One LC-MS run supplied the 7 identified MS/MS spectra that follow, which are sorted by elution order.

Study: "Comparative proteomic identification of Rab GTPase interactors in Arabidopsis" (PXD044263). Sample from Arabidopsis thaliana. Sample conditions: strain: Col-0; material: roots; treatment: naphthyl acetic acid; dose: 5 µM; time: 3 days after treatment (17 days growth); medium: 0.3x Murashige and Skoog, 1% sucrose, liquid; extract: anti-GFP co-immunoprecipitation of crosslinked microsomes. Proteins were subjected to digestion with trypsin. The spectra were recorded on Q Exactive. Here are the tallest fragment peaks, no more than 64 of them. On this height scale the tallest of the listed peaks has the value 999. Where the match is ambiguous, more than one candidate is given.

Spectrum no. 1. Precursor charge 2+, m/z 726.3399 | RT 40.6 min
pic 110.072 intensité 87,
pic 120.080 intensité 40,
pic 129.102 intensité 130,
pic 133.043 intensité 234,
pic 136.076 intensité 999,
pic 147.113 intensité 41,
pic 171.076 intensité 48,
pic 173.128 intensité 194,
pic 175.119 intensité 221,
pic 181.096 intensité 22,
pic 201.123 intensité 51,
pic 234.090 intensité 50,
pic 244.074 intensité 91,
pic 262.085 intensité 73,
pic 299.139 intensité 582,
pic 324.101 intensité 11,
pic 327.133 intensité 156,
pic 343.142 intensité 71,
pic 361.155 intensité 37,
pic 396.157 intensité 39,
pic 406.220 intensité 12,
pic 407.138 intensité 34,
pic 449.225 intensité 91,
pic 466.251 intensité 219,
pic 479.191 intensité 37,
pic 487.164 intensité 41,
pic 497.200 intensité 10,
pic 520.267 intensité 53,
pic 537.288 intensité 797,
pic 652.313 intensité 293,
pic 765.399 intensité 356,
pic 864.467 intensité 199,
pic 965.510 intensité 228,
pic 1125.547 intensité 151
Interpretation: YYC[Carbamidomethyl]TVIDAPGHR 99%
Mass error: -0.7 ppm
Fragment assignments:
pic 110.072 intensité 87 immonium H,
pic 120.080 intensité 40 none,
pic 129.102 intensité 130 none,
pic 133.043 intensité 234 immonium C(cam),
pic 136.076 intensité 999 immonium Y,
pic 147.113 intensité 41 none,
pic 171.076 intensité 48 none,
pic 173.128 intensité 194 int TV-CO,
pic 175.119 intensité 221 y1,
pic 181.096 intensité 22 none,
pic 201.123 intensité 51 int TV,
pic 234.090 intensité 50 int C[Carbamidomethyl]T-CO,
pic 244.074 intensité 91 int C[Carbamidomethyl]T-H2O,
pic 262.085 intensité 73 int C[Carbamidomethyl]T,
pic 299.139 intensité 582 a2,
pic 324.101 intensité 11 int YC[Carbamidomethyl],
pic 327.133 intensité 156 b2,
pic 343.142 intensité 71 int C[Carbamidomethyl]TV-H2O,
pic 361.155 intensité 37 int C[Carbamidomethyl]TV,
pic 396.157 intensité 39 none,
pic 406.220 intensité 12 none,
pic 407.138 intensité 34 none,
pic 449.225 intensité 91 y4-NH3,
pic 466.251 intensité 219 y4,
pic 479.191 intensité 37 none,
pic 487.164 intensité 41 b3,
pic 497.200 intensité 10 none,
pic 520.267 intensité 53 y5-NH3,
pic 537.288 intensité 797 y5,
pic 652.313 intensité 293 y6,
pic 765.399 intensité 356 y7,
pic 864.467 intensité 199 y8,
pic 965.510 intensité 228 y9,
pic 1125.547 intensité 151 y10

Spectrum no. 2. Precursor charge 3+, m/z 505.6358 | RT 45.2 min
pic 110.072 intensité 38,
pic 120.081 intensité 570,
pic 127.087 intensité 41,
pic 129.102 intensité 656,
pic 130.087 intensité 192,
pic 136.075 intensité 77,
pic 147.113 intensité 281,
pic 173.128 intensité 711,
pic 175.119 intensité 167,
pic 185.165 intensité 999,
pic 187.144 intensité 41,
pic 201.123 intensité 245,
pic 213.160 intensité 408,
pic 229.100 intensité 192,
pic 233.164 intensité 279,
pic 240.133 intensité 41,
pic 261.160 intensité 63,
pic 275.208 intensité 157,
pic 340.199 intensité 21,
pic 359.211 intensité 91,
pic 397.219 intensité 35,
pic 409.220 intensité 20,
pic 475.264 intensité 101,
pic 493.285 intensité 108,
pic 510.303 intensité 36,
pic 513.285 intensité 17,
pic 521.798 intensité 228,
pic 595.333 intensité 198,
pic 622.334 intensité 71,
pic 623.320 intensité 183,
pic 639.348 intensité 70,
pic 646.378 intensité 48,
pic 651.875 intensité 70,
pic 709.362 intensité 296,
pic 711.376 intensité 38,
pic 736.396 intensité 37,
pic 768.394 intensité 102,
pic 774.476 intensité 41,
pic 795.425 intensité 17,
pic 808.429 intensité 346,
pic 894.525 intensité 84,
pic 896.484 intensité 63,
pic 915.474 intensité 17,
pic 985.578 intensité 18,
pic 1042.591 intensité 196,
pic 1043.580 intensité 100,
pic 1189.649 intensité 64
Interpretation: IVIFGPNKLEEKK 99%
Mass error: -0.8 ppm
Fragment assignments:
pic 110.072 intensité 38 none,
pic 120.081 intensité 570 immonium F,
pic 127.087 intensité 41 none,
pic 129.102 intensité 656 y1-H2O,
pic 130.087 intensité 192 y1-NH3,
pic 136.075 intensité 77 none,
pic 147.113 intensité 281 y1,
pic 173.128 intensité 711 none,
pic 175.119 intensité 167 none,
pic 185.165 intensité 999 a2,
pic 187.144 intensité 41 none,
pic 201.123 intensité 245 none,
pic 213.160 intensité 408 b2,
pic 229.100 intensité 192 none,
pic 233.164 intensité 279 int IF-CO,
pic 240.133 intensité 41 none,
pic 261.160 intensité 63 int IF,
pic 275.208 intensité 157 y2,
pic 340.199 intensité 21 int PNK,
pic 359.211 intensité 91 none,
pic 397.219 intensité 35 int GPNK,
pic 409.220 intensité 20 none,
pic 475.264 intensité 101 none,
pic 493.285 intensité 108 y8^2+,
pic 510.303 intensité 36 none,
pic 513.285 intensité 17 y9-NH3^2+,
pic 521.798 intensité 228 y9^2+,
pic 595.333 intensité 198 y10^2+,
pic 622.334 intensité 71 none,
pic 623.320 intensité 183 none,
pic 639.348 intensité 70 none,
pic 646.378 intensité 48 y5,
pic 651.875 intensité 70 y11^2+,
pic 709.362 intensité 296 none,
pic 711.376 intensité 38 none,
pic 736.396 intensité 37 none,
pic 768.394 intensité 102 none,
pic 774.476 intensité 41 y6,
pic 795.425 intensité 17 none,
pic 808.429 intensité 346 none,
pic 894.525 intensité 84 none,
pic 896.484 intensité 63 none,
pic 915.474 intensité 17 none,
pic 985.578 intensité 18 y8,
pic 1042.591 intensité 196 y9,
pic 1043.580 intensité 100 none,
pic 1189.649 intensité 64 y10

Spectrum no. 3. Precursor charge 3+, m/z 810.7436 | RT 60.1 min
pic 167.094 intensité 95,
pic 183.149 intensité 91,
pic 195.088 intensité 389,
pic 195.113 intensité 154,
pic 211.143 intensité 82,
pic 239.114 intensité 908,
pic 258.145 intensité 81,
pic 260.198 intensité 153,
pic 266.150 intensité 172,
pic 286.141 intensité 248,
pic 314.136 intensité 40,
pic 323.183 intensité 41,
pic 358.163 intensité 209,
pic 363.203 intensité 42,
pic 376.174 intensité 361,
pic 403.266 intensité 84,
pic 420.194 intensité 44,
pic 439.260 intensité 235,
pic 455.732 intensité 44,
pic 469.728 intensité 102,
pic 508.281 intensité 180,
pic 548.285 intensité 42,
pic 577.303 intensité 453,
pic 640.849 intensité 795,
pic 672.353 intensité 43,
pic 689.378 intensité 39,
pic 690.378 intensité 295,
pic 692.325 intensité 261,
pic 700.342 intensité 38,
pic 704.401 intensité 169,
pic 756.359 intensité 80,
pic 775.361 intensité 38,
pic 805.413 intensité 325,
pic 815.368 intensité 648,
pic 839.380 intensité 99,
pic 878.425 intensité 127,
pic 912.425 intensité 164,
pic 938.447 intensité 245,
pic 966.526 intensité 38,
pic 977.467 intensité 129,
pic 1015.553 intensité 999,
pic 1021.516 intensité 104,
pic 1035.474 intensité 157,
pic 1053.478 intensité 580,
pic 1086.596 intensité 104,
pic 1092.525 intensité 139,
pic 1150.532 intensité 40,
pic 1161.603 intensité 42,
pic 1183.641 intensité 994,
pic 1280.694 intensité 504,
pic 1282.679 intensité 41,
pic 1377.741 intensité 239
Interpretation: THHGKDYVDPPPAPLLDMGELK 99%
Mass error: +1.7 ppm
Fragment assignments:
pic 167.094 intensité 95 int HG-CO,
pic 183.149 intensité 91 int PL-CO,
pic 195.088 intensité 389 int HG,
pic 195.113 intensité 154 int PP,
pic 211.143 intensité 82 int PL,
pic 239.114 intensité 908 b2,
pic 258.145 intensité 81 none,
pic 260.198 intensité 153 y2,
pic 266.150 intensité 172 int PPA,
pic 286.141 intensité 248 none,
pic 314.136 intensité 40 none,
pic 323.183 intensité 41 int HGK,
pic 358.163 intensité 209 b3-H2O,
pic 363.203 intensité 42 int PPPA,
pic 376.174 intensité 361 b3,
pic 403.266 intensité 84 none,
pic 420.194 intensité 44 b7^2+,
pic 439.260 intensité 235 none,
pic 455.732 intensité 44 none,
pic 469.728 intensité 102 b8^2+,
pic 508.281 intensité 180 y9^2+,
pic 548.285 intensité 42 none,
pic 577.303 intensité 453 y5,
pic 640.849 intensité 795 y12^2+,
pic 672.353 intensité 43 none,
pic 689.378 intensité 39 y13^2+,
pic 690.378 intensité 295 none,
pic 692.325 intensité 261 y6,
pic 700.342 intensité 38 none,
pic 704.401 intensité 169 none,
pic 756.359 intensité 80 none,
pic 775.361 intensité 38 none,
pic 805.413 intensité 325 y7,
pic 815.368 intensité 648 none,
pic 839.380 intensité 99 b7,
pic 878.425 intensité 127 none,
pic 912.425 intensité 164 none,
pic 938.447 intensité 245 b8,
pic 966.526 intensité 38 none,
pic 977.467 intensité 129 none,
pic 1015.553 intensité 999 y9,
pic 1021.516 intensité 104 none,
pic 1035.474 intensité 157 b9-H2O,
pic 1053.478 intensité 580 b9,
pic 1086.596 intensité 104 y10,
pic 1092.525 intensité 139 none,
pic 1150.532 intensité 40 b10,
pic 1161.603 intensité 42 none,
pic 1183.641 intensité 994 y11,
pic 1280.694 intensité 504 y12,
pic 1282.679 intensité 41 none,
pic 1377.741 intensité 239 y13

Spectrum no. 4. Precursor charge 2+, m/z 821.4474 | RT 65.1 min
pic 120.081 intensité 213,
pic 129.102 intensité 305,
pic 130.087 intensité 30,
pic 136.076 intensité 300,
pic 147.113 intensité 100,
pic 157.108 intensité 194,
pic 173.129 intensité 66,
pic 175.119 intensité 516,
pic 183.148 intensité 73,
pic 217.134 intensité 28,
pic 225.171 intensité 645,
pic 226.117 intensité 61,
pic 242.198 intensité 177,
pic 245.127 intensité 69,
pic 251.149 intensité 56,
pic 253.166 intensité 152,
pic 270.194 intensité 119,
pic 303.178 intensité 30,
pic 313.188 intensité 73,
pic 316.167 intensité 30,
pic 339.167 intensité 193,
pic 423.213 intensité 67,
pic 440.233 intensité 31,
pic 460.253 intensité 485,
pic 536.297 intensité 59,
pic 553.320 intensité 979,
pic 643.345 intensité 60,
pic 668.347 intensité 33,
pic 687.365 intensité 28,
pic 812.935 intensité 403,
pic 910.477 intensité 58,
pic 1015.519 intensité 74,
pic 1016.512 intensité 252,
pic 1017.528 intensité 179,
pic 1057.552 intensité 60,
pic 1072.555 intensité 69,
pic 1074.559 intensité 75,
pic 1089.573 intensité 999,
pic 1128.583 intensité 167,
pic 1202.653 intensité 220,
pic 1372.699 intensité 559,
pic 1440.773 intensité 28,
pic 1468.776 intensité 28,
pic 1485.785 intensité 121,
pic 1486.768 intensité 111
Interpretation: RIPFAFLEDIHQR 99%
Mass error: +0.9 ppm
Fragment assignments:
pic 120.081 intensité 213 immonium F,
pic 129.102 intensité 305 none,
pic 130.087 intensité 30 none,
pic 136.076 intensité 300 none,
pic 147.113 intensité 100 none,
pic 157.108 intensité 194 y1-H2O,
pic 173.129 intensité 66 none,
pic 175.119 intensité 516 y1,
pic 183.148 intensité 73 none,
pic 217.134 intensité 28 int PF-CO,
pic 225.171 intensité 645 none,
pic 226.117 intensité 61 none,
pic 242.198 intensité 177 a2,
pic 245.127 intensité 69 int PF,
pic 251.149 intensité 56 int IH,
pic 253.166 intensité 152 b2-NH3,
pic 270.194 intensité 119 b2,
pic 303.178 intensité 30 y2,
pic 313.188 intensité 73 none,
pic 316.167 intensité 30 int PFA,
pic 339.167 intensité 193 none,
pic 423.213 intensité 67 y3-NH3,
pic 440.233 intensité 31 y3,
pic 460.253 intensité 485 none,
pic 536.297 intensité 59 y4-NH3,
pic 553.320 intensité 979 y4,
pic 643.345 intensité 60 none,
pic 668.347 intensité 33 y5,
pic 687.365 intensité 28 none,
pic 812.935 intensité 403 precursor-NH3^2+,
pic 910.477 intensité 58 y7,
pic 1015.519 intensité 74 none,
pic 1016.512 intensité 252 none,
pic 1017.528 intensité 179 none,
pic 1057.552 intensité 60 y8,
pic 1072.555 intensité 69 b9-NH3,
pic 1074.559 intensité 75 none,
pic 1089.573 intensité 999 b9,
pic 1128.583 intensité 167 y9,
pic 1202.653 intensité 220 b10,
pic 1372.699 intensité 559 y11,
pic 1440.773 intensité 28 none,
pic 1468.776 intensité 28 y12-NH3,
pic 1485.785 intensité 121 y12,
pic 1486.768 intensité 111 none

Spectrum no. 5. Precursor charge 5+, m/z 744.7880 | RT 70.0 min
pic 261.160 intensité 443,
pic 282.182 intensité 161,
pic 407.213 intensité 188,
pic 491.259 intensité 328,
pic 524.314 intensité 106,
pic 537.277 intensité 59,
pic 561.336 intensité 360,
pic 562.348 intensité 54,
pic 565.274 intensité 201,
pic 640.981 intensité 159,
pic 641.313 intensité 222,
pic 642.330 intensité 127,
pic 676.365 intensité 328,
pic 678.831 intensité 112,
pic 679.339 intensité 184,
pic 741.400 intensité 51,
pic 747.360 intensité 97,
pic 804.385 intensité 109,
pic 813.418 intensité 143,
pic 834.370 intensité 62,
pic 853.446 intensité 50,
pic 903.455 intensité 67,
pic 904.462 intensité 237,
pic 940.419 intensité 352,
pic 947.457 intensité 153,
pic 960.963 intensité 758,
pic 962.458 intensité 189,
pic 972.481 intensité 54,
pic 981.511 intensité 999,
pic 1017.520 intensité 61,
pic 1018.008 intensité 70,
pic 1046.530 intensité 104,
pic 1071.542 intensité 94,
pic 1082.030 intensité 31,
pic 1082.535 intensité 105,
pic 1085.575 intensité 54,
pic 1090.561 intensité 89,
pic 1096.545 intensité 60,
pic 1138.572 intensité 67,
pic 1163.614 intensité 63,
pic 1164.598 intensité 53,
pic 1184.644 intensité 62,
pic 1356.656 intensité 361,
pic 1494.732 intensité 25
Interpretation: FLVDSYNKPVPAILEIPSKDHPYDPAHDSVLSR 90%
Mass error: +1.1 ppm
Fragment assignments:
pic 261.160 intensité 443 b2,
pic 282.182 intensité 161 int PAI,
pic 407.213 intensité 188 y7^2+,
pic 491.259 intensité 328 y9^2+,
pic 524.314 intensité 106 none,
pic 537.277 intensité 59 none,
pic 561.336 intensité 360 y5,
pic 562.348 intensité 54 none,
pic 565.274 intensité 201 int PSKDH,
pic 640.981 intensité 159 y17^3+,
pic 641.313 intensité 222 y17^3+ isotope,
pic 642.330 intensité 127 none,
pic 676.365 intensité 328 y6,
pic 678.831 intensité 112 y12^2+,
pic 679.339 intensité 184 none,
pic 741.400 intensité 51 none,
pic 747.360 intensité 97 y13^2+,
pic 804.385 intensité 109 none,
pic 813.418 intensité 143 y7,
pic 834.370 intensité 62 none,
pic 853.446 intensité 50 none,
pic 903.455 intensité 67 none,
pic 904.462 intensité 237 none,
pic 940.419 intensité 352 none,
pic 947.457 intensité 153 none,
pic 960.963 intensité 758 y17^2+,
pic 962.458 intensité 189 none,
pic 972.481 intensité 54 none,
pic 981.511 intensité 999 y9,
pic 1017.520 intensité 61 y18^2+,
pic 1018.008 intensité 70 none,
pic 1046.530 intensité 104 b9-H2O,
pic 1071.542 intensité 94 none,
pic 1082.030 intensité 31 y19^2+,
pic 1082.535 intensité 105 none,
pic 1085.575 intensité 54 none,
pic 1090.561 intensité 89 none,
pic 1096.545 intensité 60 y10,
pic 1138.572 intensité 67 y20^2+,
pic 1163.614 intensité 63 b10,
pic 1164.598 intensité 53 none,
pic 1184.644 intensité 62 none,
pic 1356.656 intensité 361 y12,
pic 1494.732 intensité 25 none

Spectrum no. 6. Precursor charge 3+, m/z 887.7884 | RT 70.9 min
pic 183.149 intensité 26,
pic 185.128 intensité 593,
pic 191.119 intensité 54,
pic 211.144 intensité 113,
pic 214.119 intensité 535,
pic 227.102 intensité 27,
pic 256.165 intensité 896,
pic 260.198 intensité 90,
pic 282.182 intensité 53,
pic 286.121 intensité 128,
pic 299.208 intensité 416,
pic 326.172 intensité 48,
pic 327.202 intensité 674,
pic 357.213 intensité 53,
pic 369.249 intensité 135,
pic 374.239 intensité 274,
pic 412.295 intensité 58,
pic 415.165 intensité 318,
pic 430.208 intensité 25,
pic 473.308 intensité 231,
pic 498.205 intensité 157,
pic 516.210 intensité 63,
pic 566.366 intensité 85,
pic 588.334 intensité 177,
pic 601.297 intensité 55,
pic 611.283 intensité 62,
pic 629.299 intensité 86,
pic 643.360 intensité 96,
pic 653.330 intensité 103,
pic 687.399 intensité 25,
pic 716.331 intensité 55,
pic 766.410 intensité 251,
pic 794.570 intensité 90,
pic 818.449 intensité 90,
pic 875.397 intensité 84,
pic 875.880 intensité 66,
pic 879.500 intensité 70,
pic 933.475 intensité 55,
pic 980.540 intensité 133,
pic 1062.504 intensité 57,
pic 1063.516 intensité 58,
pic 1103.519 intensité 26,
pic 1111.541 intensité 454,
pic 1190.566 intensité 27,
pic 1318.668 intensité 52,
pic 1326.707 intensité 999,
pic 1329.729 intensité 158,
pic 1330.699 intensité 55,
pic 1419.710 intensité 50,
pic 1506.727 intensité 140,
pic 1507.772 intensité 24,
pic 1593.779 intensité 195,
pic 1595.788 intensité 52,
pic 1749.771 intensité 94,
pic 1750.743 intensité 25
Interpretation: IAAALPGMETLSSTKQEDMVDVNLK 99%
Mass error: +1.2 ppm
Fragment assignments:
pic 183.149 intensité 26 int LP-CO,
pic 185.128 intensité 593 b2,
pic 191.119 intensité 54 none,
pic 211.144 intensité 113 int LP,
pic 214.119 intensité 535 int VN,
pic 227.102 intensité 27 none,
pic 256.165 intensité 896 b3,
pic 260.198 intensité 90 y2,
pic 282.182 intensité 53 int ALP,
pic 286.121 intensité 128 int PGM,
pic 299.208 intensité 416 a4,
pic 326.172 intensité 48 none,
pic 327.202 intensité 674 b4,
pic 357.213 intensité 53 y3-NH3,
pic 369.249 intensité 135 none,
pic 374.239 intensité 274 y3,
pic 412.295 intensité 58 none,
pic 415.165 intensité 318 int PGME,
pic 430.208 intensité 25 none,
pic 473.308 intensité 231 y4,
pic 498.205 intensité 157 none,
pic 516.210 intensité 63 int PGMET,
pic 566.366 intensité 85 none,
pic 588.334 intensité 177 y5,
pic 601.297 intensité 55 none,
pic 611.283 intensité 62 none,
pic 629.299 intensité 86 int PGMETL,
pic 643.360 intensité 96 none,
pic 653.330 intensité 103 none,
pic 687.399 intensité 25 y6,
pic 716.331 intensité 55 none,
pic 766.410 intensité 251 none,
pic 794.570 intensité 90 none,
pic 818.449 intensité 90 y7,
pic 875.397 intensité 84 none,
pic 875.880 intensité 66 none,
pic 879.500 intensité 70 none,
pic 933.475 intensité 55 y8,
pic 980.540 intensité 133 none,
pic 1062.504 intensité 57 y9,
pic 1063.516 intensité 58 y9 isotope,
pic 1103.519 intensité 26 none,
pic 1111.541 intensité 454 y20^2+,
pic 1190.566 intensité 27 y10,
pic 1318.668 intensité 52 y11,
pic 1326.707 intensité 999 none,
pic 1329.729 intensité 158 none,
pic 1330.699 intensité 55 none,
pic 1419.710 intensité 50 y12,
pic 1506.727 intensité 140 y13,
pic 1507.772 intensité 24 none,
pic 1593.779 intensité 195 y14,
pic 1595.788 intensité 52 none,
pic 1749.771 intensité 94 none,
pic 1750.743 intensité 25 none

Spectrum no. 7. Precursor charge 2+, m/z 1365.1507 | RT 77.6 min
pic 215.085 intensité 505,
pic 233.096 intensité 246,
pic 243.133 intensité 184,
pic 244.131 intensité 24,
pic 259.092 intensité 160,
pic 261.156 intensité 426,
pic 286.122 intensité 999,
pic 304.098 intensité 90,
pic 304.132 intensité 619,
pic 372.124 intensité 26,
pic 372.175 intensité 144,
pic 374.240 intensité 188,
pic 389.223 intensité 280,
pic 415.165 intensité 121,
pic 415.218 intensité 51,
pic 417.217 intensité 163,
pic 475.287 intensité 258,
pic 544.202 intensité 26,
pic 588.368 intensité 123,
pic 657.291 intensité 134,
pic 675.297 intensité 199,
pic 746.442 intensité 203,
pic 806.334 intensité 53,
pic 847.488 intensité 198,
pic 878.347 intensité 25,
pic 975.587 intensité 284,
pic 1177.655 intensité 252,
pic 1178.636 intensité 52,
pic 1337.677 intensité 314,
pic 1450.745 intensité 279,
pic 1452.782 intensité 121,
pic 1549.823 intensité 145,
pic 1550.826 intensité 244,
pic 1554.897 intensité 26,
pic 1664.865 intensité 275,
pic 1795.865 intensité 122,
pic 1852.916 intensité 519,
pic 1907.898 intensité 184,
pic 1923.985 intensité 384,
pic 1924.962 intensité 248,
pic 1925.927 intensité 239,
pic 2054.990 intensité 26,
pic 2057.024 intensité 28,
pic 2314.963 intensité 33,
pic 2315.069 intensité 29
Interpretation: MTAIEEMAGMDVLC[Carbamidomethyl]SDKTGTLTLNK 99%
Mass error: +2.8 ppm
Fragment assignments:
pic 215.085 intensité 505 b2-H2O,
pic 233.096 intensité 246 b2,
pic 243.133 intensité 184 int IE,
pic 244.131 intensité 24 y2-NH3,
pic 259.092 intensité 160 int EE,
pic 261.156 intensité 426 y2,
pic 286.122 intensité 999 b3-H2O,
pic 304.098 intensité 90 int GMD,
pic 304.132 intensité 619 b3,
pic 372.124 intensité 26 none,
pic 372.175 intensité 144 int IEE,
pic 374.240 intensité 188 y3,
pic 389.223 intensité 280 a4,
pic 415.165 intensité 121 none,
pic 415.218 intensité 51 int TAIE,
pic 417.217 intensité 163 b4,
pic 475.287 intensité 258 y4,
pic 544.202 intensité 26 none,
pic 588.368 intensité 123 y5,
pic 657.291 intensité 134 b6-H2O,
pic 675.297 intensité 199 b6,
pic 746.442 intensité 203 y7,
pic 806.334 intensité 53 b7,
pic 847.488 intensité 198 y8,
pic 878.347 intensité 25 none,
pic 975.587 intensité 284 y9,
pic 1177.655 intensité 252 y11,
pic 1178.636 intensité 52 none,
pic 1337.677 intensité 314 y12,
pic 1450.745 intensité 279 y13,
pic 1452.782 intensité 121 none,
pic 1549.823 intensité 145 y14,
pic 1550.826 intensité 244 y14 isotope,
pic 1554.897 intensité 26 none,
pic 1664.865 intensité 275 y15,
pic 1795.865 intensité 122 none,
pic 1852.916 intensité 519 y17,
pic 1907.898 intensité 184 none,
pic 1923.985 intensité 384 none,
pic 1924.962 intensité 248 none,
pic 1925.927 intensité 239 none,
pic 2054.990 intensité 26 y19,
pic 2057.024 intensité 28 none,
pic 2314.963 intensité 33 none,
pic 2315.069 intensité 29 none